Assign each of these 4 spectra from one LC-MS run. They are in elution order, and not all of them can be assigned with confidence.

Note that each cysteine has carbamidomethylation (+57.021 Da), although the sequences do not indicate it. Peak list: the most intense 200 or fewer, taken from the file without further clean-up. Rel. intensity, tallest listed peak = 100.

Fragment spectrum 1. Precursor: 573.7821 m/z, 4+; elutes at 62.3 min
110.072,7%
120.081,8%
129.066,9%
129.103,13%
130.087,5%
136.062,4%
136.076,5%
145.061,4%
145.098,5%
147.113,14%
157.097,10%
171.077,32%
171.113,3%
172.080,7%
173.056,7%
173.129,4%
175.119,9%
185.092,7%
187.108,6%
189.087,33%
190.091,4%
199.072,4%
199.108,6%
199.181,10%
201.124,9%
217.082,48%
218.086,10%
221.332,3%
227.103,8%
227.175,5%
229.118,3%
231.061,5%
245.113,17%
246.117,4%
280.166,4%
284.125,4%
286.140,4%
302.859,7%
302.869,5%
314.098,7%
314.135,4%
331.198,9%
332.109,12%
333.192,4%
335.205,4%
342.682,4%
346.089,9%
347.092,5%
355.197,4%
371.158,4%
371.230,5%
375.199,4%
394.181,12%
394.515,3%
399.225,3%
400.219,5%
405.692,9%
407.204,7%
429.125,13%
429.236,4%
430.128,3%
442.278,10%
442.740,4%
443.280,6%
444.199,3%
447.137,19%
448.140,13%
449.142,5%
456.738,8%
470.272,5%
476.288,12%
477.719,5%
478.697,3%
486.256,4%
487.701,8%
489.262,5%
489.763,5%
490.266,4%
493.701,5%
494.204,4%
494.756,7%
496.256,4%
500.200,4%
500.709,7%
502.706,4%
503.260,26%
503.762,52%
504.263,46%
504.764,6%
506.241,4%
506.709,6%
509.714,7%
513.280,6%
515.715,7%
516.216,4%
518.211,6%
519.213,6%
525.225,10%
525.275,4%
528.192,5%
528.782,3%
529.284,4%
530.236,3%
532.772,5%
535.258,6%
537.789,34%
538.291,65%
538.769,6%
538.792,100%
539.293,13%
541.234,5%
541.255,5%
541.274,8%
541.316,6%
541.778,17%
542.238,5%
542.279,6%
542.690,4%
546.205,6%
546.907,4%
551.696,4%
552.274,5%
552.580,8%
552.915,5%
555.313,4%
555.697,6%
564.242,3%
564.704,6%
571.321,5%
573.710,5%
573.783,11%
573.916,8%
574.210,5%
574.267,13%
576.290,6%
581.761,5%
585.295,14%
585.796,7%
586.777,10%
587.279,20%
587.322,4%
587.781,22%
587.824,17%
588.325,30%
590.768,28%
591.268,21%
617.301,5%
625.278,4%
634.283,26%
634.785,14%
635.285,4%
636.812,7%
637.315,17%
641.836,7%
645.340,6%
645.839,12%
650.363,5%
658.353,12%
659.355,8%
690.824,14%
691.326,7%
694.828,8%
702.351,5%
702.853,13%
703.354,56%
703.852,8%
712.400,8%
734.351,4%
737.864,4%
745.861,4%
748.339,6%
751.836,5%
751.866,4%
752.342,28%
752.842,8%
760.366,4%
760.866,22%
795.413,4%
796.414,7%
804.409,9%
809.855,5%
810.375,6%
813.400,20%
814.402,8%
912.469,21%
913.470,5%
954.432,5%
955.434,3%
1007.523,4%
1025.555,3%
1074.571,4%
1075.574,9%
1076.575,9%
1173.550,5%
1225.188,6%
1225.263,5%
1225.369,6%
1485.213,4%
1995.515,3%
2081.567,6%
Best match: SPEKIEEVLSPEGSPSKS[+79.9663]PSK [0.75] / SPEKIEEVLSPEGSPS[+79.9663]KSPSK [0.10]
Protein's organism: Homo sapiens
Fragment ions for the first candidate:
* 538.291 = b5-NH3
* 590.768 = y11²⁺
* 634.283 = y12²⁺
* 591.268 = y11²⁺ M+1
* 912.469 = b8
* 813.400 = b7
* 541.778 = y11-H3PO4²⁺
* 585.295 = y12-H3PO4²⁺
* 634.785 = y12²⁺ M+1
* 690.824 = y13²⁺
* 147.113 = y1
* 129.103 = y1-H2O
* 539.293 = b5-NH3 M+1
* 394.181 = y11³⁺
* 573.783 = precursor⁴⁺
* 157.097 = a2
* 331.198 = y3
* 405.692 = y7²⁺
* 814.402 = b7 M+1
* 456.738 = b8²⁺
* 712.400 = y7-H3PO4
* 641.836 = y13-H3PO4²⁺
* 407.204 = b7²⁺
* 691.326 = y13²⁺ M+1
* 585.796 = y12-H3PO4²⁺ M+1
* 185.092 = b2
* 513.280 = b9²⁺
* 542.279 = y11-H3PO4²⁺ M+1
* 810.375 = y7
* 913.470 = b8 M+1
* 400.219 = y4-H3PO4
* 581.761 = y11-H2O²⁺
* 477.719 = y9²⁺
* 371.230 = int(EKI)
* 954.432 = y9
* 130.087 = y1-NH3
* 635.285 = y12²⁺ M+2
* 371.158 = int(SPEG)
* 284.125 = int(PEG)
* 286.140 = a3
* 555.313 = b5
* 314.135 = b3
* 625.278 = y12-H2O²⁺
* 355.197 = int(PEK)
* 342.682 = b6²⁺
* 429.236 = int(EVLS)
* 1025.555 = b9
* 394.515 = y11³⁺ M+1
* 955.434 = y9 M+1

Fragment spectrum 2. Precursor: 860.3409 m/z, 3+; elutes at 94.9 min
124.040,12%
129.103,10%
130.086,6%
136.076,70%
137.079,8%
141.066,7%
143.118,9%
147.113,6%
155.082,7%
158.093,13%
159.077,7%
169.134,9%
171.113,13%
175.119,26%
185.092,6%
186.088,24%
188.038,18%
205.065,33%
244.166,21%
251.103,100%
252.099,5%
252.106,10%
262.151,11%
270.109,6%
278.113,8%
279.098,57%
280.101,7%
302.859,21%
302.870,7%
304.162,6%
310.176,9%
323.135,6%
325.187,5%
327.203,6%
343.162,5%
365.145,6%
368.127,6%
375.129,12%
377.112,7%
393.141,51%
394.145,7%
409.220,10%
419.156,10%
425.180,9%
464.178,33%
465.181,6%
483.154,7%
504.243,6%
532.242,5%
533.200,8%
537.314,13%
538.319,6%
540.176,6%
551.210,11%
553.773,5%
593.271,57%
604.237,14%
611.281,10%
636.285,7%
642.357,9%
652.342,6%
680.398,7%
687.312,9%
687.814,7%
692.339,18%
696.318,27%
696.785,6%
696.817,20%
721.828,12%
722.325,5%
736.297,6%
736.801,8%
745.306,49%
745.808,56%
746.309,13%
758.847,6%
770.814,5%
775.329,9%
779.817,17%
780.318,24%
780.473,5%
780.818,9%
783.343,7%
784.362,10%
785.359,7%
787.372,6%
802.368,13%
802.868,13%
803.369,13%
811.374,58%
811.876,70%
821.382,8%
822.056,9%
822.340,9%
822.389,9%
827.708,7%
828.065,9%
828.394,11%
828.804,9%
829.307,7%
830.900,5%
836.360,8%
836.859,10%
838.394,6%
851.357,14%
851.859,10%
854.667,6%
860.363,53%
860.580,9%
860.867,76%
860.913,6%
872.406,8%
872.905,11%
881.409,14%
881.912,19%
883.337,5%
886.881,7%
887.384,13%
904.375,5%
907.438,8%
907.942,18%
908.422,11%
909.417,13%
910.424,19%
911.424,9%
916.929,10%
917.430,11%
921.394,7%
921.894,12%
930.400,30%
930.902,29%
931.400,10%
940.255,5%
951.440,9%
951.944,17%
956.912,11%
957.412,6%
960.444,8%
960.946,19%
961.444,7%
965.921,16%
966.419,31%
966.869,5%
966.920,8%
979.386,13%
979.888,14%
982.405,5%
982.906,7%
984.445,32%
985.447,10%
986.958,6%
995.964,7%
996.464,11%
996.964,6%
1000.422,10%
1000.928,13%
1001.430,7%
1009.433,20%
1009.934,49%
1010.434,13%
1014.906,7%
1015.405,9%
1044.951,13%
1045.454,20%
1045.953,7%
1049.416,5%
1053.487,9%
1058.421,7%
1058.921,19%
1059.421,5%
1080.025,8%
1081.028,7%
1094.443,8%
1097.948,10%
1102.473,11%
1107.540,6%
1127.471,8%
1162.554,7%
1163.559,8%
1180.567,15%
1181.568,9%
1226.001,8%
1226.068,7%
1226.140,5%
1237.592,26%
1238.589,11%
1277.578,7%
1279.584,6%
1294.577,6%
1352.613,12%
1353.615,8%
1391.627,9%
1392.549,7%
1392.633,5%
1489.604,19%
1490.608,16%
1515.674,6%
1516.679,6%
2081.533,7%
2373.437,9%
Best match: DYNASASTIS[+79.9663]PPSS[+79.9663]MEEDKFSR [0.50] / DYNASASTIS[+79.9663]PPS[+79.9663]SMEEDKFSR [0.50]
Protein's organism: Homo sapiens
Fragment ions for the first candidate:
* 251.103 = a2
* 136.076 = Imm-Y
* 279.098 = b2
* 745.808 = y12²⁺ M+1
* 393.141 = b3
* 745.306 = y12²⁺
* 464.178 = b4
* 966.419 = y17-H3PO4²⁺ M+1
* 930.400 = y16-H3PO4²⁺
* 930.902 = y16-H3PO4²⁺ M+1
* 696.318 = y12-H3PO4²⁺
* 175.119 = y1
* 780.318 = y13-H3PO4²⁺ M+1
* 1009.433 = y18-H3PO4²⁺
* 696.817 = y12-H3PO4²⁺ M+1
* 1045.454 = y19-H3PO4²⁺ M+1
* 1489.604 = y12
* 910.424 = y7
* 779.817 = y13-H3PO4²⁺
* 1490.608 = y12 M+1
* 965.921 = y17-H3PO4²⁺
* 979.888 = y16²⁺ M+1
* 604.237 = b6-H2O
* 537.314 = y4
* 979.386 = y16²⁺
* 1044.951 = y19-H3PO4²⁺
* 746.309 = y12²⁺ M+2
* 158.093 = y1-NH3
* 887.384 = y15-H3PO4²⁺ M+1
* 375.129 = b3-H2O
* 262.151 = y2
* 551.210 = b5
* 931.400 = y16-H3PO4²⁺ M+2
* 252.106 = a2 M+1
* 409.220 = y3
* 836.859 = y14-H3PO4²⁺ M+1
* 911.424 = y7 M+1
* 828.804 = y13²⁺
* 1391.627 = y12-H3PO4
* 780.818 = y13-H3PO4²⁺ M+2
* 1015.405 = y17²⁺ M+1
* 137.079 = Imm-Y M+1
* 533.200 = b5-H2O
* 966.920 = y17-H3PO4²⁺ M+2
* 736.801 = y12-H2O²⁺ M+1
* 836.360 = y14-H3PO4²⁺
* 1045.953 = y19-H3PO4²⁺ M+2
* 1392.549 = y11
* 886.881 = y15-H3PO4²⁺
* 1058.421 = y18²⁺
* 394.145 = b3 M+1
* 1014.906 = y17²⁺
* 280.101 = b2 M+1
* 829.307 = y13²⁺ M+1
* 365.145 = a3
* 465.181 = b4 M+1
* 736.297 = y12-H2O²⁺
* 538.319 = y4 M+1
* 696.785 = y11²⁺
* 854.667 = precursor-NH3³⁺
* 652.342 = y5
* 1294.577 = y11-H3PO4
* 1392.633 = y12-H3PO4 M+1
* 1049.416 = y18-H2O²⁺

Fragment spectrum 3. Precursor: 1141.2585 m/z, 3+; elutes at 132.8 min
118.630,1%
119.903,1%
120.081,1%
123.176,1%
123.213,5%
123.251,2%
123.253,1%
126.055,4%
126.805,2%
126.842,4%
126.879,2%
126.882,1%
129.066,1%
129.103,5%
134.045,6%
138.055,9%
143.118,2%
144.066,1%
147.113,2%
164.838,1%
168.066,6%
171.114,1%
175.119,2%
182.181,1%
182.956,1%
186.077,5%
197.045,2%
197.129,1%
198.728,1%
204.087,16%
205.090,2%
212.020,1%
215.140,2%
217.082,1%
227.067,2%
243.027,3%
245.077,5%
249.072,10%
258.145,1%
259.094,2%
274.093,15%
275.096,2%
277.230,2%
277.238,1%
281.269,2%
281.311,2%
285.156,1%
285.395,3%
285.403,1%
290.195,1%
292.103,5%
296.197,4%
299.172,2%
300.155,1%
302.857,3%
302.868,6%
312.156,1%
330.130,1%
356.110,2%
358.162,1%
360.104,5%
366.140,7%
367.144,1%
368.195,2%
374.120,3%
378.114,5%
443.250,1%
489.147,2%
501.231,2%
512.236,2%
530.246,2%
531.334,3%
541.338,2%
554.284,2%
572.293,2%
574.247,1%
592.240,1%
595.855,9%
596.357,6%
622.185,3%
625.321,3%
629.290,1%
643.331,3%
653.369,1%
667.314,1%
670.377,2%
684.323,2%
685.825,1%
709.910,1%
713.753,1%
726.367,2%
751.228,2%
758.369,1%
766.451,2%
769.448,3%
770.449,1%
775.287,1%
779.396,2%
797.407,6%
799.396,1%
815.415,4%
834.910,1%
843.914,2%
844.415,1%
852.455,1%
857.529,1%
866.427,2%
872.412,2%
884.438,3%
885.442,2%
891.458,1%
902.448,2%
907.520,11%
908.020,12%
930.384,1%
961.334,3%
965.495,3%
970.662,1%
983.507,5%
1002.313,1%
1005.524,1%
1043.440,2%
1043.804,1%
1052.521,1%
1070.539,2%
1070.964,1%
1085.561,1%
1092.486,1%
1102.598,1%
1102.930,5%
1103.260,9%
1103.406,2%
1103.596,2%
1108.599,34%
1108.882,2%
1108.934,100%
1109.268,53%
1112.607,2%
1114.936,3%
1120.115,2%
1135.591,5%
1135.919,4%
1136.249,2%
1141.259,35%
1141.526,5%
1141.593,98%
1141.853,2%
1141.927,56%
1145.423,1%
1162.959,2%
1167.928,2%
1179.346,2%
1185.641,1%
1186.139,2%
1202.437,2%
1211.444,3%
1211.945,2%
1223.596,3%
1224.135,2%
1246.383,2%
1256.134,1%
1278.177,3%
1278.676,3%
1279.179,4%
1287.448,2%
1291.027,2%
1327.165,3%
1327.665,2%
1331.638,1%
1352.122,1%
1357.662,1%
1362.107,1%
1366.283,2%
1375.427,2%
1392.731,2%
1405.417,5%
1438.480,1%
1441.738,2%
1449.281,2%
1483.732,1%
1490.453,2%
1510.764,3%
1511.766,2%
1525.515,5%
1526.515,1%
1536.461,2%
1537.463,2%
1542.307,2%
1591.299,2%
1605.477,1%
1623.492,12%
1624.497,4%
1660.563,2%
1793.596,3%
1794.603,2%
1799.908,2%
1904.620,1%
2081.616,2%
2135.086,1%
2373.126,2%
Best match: KIGELEVGQMENIS[+79.9663]PGQIIDEPIRPVNIPR [0.90]
Mass error: +1.8 ppm; Share of listed intensity explained: 53%; Protein's organism: Homo sapiens
Fragment ions:
* 1108.934 = precursor-H3PO4³⁺ M+1
* 1141.593 = precursor³⁺ M+1
* 1141.927 = precursor³⁺ M+2
* 1109.268 = precursor-H3PO4³⁺ M+2
* 1141.259 = precursor³⁺
* 1108.599 = precursor-H3PO4³⁺
* 908.020 = y16²⁺ M+1
* 907.520 = y16²⁺
* 595.855 = y10²⁺
* 596.357 = y10²⁺ M+1
* 1135.591 = precursor-NH3³⁺
* 1135.919 = precursor-NH3³⁺ M+1
* 1279.179 = y23-H3PO4²⁺ M+2
* 1278.676 = y23-H3PO4²⁺ M+1
* 1510.764 = b14-H3PO4
* 531.334 = y9²⁺
* 1327.165 = y23²⁺
* 769.448 = b7
* 1278.177 = y23-H3PO4²⁺
* 1327.665 = y23²⁺ M+1
* 1136.249 = precursor-NH3³⁺ M+2
* 1511.766 = b14-H3PO4 M+1
* 766.451 = y13²⁺
* 175.119 = y1
* 1120.115 = y20-H3PO4²⁺
* 1441.738 = b13
* 1186.139 = y21-H3PO4²⁺ M+1
* 541.338 = b5
* 670.377 = b6
* 1185.641 = y21-H3PO4²⁺
* 770.449 = b7 M+1
* 653.369 = y11²⁺
* 709.910 = y12²⁺
* 1085.561 = b10

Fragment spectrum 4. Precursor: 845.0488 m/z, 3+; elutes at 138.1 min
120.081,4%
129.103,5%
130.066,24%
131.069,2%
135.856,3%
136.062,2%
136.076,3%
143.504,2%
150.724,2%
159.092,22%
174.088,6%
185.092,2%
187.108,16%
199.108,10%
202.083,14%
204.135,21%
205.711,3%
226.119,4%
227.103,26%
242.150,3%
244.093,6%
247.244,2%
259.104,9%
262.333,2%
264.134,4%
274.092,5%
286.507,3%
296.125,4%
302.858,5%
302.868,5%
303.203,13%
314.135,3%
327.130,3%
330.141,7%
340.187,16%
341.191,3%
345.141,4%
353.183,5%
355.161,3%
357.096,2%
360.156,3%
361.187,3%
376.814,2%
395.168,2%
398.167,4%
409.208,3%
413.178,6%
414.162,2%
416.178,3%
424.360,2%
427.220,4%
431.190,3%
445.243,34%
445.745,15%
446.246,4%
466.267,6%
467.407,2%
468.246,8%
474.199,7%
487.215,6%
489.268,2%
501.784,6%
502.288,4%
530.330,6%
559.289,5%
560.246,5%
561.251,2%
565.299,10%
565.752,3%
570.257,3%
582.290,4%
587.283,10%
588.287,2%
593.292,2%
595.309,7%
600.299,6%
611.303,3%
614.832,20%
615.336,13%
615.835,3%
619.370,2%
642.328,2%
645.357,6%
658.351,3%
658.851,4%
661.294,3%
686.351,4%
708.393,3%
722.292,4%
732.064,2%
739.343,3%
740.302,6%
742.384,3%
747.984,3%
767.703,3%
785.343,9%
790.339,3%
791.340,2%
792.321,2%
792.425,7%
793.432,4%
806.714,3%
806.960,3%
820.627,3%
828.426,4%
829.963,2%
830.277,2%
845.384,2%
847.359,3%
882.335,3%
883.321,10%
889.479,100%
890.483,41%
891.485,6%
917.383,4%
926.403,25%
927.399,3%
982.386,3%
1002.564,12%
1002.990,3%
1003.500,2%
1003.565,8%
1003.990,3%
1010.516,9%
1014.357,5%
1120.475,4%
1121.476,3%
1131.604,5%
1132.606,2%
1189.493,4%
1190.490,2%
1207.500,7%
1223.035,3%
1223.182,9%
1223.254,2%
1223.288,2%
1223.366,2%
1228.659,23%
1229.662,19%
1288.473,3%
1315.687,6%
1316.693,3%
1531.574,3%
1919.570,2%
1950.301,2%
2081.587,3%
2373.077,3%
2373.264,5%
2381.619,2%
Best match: NSGATFT[+79.9663]EGSWSPELPFDNIVGK [0.80] / NSGATFTEGS[+79.9663]WSPELPFDNIVGK [0.15]
Protein's organism: Homo sapiens
Fragment ions for the first candidate:
* 889.479 = y8
* 890.483 = y8 M+1
* 445.243 = y8²⁺
* 227.103 = int(PE)
* 1228.659 = y11
* 159.092 = Imm-W
* 204.135 = y2
* 614.832 = y11²⁺
* 1229.662 = y11 M+1
* 340.187 = int(PEL)
* 187.108 = y2-NH3
* 445.745 = y8²⁺ M+1
* 202.083 = b2
* 615.336 = y11²⁺ M+1
* 303.203 = y3
* 1002.564 = y9
* 587.283 = int(PFDNI)
* 199.108 = int(PE-CO)
* 259.104 = b3
* 1003.565 = y9 M+1
* 1207.500 = b12-H3PO4
* 792.425 = y7
* 474.199 = int(PFDN)
* 330.141 = b4
* 174.088 = a2
* 413.178 = b5-H2O
* 1315.687 = y12
* 530.330 = y5
* 891.485 = y8 M+2
* 645.357 = y6
* 501.784 = y9²⁺
* 129.103 = y1-H2O
* 560.246 = b6-H2O
* 1131.604 = y10
* 1014.357 = b10-H2O
* 686.351 = int(PFDNIV)
* 120.081 = Imm-F
* 658.851 = y12²⁺ M+1
* 296.125 = int(SPE-H2O)
* 502.288 = y9²⁺ M+1
* 427.220 = int(SPEL)
* 446.246 = y8²⁺ M+2
* 1120.475 = b11-H3PO4
* 793.432 = y7 M+1
* 1531.574 = b14
* 1002.990 = y18-H3PO4²⁺
* 658.351 = y12²⁺
* 847.359 = b9-H3PO4
* 742.384 = y13-H2O²⁺
* 790.339 = b8-H3PO4
* 1316.693 = y12 M+1
* 341.191 = int(PEL) M+1
* 661.294 = b7-H3PO4
* 360.156 = int(PFD)
* 314.135 = int(SPE)
* 615.835 = y11²⁺ M+2
* 431.190 = b5
* 1121.476 = b11-H3PO4 M+1
* 185.092 = int(SP)
* 1132.606 = y10 M+1
* 561.251 = b6-H2O M+1
* 791.340 = b8-H3PO4 M+1
* 1003.500 = y18-H3PO4²⁺ M+1
* 414.162 = b5-NH3
* 588.287 = int(PFDNI) M+1

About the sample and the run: Sample from Homo sapiens. Recorded for this sample: material: brain tissue, entorhinal cortex; clinical group: Alzheimer's disease (Braak stage III-IV); extract: Fe(III)-IMAC phosphopeptide enrichment. Proteins were digested with trypsin. For these measurements the instrument was Q Exactive HF and fragmentation was done by HCD.